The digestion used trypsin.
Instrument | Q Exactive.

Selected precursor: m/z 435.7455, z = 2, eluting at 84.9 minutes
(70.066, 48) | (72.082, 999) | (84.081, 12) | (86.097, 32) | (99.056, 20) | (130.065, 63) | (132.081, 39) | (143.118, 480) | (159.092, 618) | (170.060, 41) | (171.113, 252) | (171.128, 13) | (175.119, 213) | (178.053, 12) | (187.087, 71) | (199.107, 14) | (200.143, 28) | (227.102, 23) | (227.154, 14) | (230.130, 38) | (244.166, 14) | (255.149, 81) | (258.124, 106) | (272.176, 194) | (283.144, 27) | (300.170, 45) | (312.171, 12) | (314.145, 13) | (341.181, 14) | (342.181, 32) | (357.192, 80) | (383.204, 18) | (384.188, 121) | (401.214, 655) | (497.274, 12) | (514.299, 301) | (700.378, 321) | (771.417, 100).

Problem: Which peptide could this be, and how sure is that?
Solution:
1. VAWLPER: 99%

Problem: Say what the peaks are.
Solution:
imm. P	70.066
imm. V	72.082
imm. L/I	86.097
a2	143.118
imm. W	159.092
b2	171.113
y1	175.119
int(PE-CO)	199.107
int(PE)	227.102
int(AW-CO)	230.130
int(AW)	258.124
int(WL-CO)	272.176
int(WL)	300.170
y5-NH3++	342.181
b3	357.192
y3-H2O	383.204
y3-NH3	384.188
y3	401.214
y4-NH3	497.274
y4	514.299
y5	700.378
y6	771.417